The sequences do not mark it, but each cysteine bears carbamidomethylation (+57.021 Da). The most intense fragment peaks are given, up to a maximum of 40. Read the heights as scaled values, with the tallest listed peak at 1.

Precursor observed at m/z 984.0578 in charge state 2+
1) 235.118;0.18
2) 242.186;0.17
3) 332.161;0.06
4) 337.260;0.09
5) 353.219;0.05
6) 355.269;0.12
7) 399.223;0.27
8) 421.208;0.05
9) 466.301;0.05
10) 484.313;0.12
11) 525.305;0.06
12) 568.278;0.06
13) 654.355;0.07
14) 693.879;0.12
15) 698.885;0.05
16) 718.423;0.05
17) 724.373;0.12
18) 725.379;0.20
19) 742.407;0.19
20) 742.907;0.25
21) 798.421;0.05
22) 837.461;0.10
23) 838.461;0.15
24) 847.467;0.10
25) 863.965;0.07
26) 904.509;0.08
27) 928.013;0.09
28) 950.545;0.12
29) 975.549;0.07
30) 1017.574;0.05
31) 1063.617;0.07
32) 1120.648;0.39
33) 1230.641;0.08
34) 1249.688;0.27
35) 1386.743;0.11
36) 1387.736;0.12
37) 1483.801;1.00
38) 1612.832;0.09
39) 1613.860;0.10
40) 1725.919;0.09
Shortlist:
* LKLEPHEGLLLRFPYAA | 99%
Modifications: none
Molecular formula: C94H147N23O23
Mass error: -1.5 ppm
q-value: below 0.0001
From protein: Amino acid transporter heavy chain SLC3A2 (SLC3A2, P08195)
Protein positions: 614-630
Taxon: Homo sapiens
Neutral mass: 1966.101 Da
Fragment assignments: 1483.80 y13; 1120.65 y10; 1249.69 y11; 742.91 y13 2+ 13C; 742.41 y13 2+; 235.12 int. PH; 242.19 b2; 724.37 y6; 693.88 y12 2+; 484.31 b4; 1387.74 y12 13C; 950.55 y8; 355.27 b3; 1386.74 y12; 837.46 y7; 847.47 b7; 1612.83 y14; 337.26 b3-H2O; 1725.92 y15; 975.55 parent-NH3 2+; 1063.62 y9; 568.28 y5; 332.16 int. PYA; 718.42 b6; 421.21 y4; 798.42 y14-NH3 2+; 466.30 b4-H2O; 1017.57 b9

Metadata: Sample organism: Homo sapiens. Sample details: material: retinal pigment epithelium, organelle-enriched fraction; clinical group: no AMD (Minnesota Grading System stage 1). Digestion of the proteins employed trypsin. Spectrometer: Orbitrap Fusion Lumos.